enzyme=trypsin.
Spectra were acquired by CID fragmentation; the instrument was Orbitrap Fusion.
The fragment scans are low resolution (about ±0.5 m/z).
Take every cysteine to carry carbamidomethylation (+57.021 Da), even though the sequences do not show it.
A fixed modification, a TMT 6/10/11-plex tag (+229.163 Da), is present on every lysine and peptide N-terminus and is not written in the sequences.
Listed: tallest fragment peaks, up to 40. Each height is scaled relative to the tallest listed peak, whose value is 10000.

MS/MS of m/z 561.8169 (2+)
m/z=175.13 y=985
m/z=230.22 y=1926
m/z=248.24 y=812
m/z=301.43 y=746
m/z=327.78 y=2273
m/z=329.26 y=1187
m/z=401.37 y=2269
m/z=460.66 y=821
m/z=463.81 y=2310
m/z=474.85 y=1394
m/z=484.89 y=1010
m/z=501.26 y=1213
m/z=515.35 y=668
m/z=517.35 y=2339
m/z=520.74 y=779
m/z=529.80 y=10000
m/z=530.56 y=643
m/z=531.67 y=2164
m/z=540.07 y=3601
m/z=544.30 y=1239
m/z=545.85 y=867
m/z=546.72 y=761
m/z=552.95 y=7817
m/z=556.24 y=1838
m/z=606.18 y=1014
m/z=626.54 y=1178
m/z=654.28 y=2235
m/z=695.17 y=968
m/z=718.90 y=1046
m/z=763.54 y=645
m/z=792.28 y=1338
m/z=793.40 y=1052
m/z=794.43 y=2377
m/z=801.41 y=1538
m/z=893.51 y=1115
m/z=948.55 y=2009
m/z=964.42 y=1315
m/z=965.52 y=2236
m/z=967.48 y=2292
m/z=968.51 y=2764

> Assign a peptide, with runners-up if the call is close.
TSVHFFR [high]

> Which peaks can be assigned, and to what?
175.13 -> y1, 606.18 -> y4, 792.28 -> y6, 517.35 -> b3, 654.28 -> b4, 327.78 -> b4(2+), 801.41 -> b5, 948.55 -> b6, 474.85 -> b6(2+), 552.95 -> precursor-18(2+)

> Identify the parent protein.
60S ribosomal protein L25 (PAPYR_9730, A0ABQ8UET1), residues 16 to 22.

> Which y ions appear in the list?
y1, y4 and y6.